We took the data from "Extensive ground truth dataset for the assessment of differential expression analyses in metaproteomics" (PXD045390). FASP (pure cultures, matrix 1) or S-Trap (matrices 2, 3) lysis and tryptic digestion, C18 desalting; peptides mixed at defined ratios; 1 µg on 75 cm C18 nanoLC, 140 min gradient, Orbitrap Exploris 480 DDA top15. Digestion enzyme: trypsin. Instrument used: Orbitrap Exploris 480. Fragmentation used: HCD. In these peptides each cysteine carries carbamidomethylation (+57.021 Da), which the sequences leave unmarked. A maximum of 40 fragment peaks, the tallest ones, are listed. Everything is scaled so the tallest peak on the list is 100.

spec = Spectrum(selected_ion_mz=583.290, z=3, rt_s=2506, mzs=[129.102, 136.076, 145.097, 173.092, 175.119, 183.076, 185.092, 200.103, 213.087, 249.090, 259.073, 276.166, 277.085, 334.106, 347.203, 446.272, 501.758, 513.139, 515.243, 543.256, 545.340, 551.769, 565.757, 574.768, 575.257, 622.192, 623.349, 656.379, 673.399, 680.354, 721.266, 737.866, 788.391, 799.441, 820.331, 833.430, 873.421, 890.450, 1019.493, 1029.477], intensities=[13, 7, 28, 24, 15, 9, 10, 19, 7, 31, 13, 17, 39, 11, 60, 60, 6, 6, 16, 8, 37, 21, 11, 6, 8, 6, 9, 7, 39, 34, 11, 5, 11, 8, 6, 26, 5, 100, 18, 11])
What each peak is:
y1 +R 175.119
y5 623.349
y12++ 680.354
y13++ +D 737.866
y14++ +T 788.391
b2 +TA 173.092
a2 145.097
imm. Y 136.076
Leading candidate: TATDPSAKDTHYATLR [fairly high, 90%]
Formula: C74H118N22O27; Theoretical neutral mass: 1746.8537 Da; Explained intensity: 17%; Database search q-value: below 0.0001; Observed mass: 1746.848 Da; Order taken from the database: T1-A2, P5-H11, Y12-L15
Another precursor seems to contribute: M[+15.9949]EGCQVVATR, 2+, precursor 583.77. Ions: y2 276.166, b2 277.085, b3 334.106, y3 347.203, y4 446.272, y5 545.340, b5 622.192, y6 673.399, b6 721.266, b7 820.331, y7 833.430, y8 890.450, y9 1019.493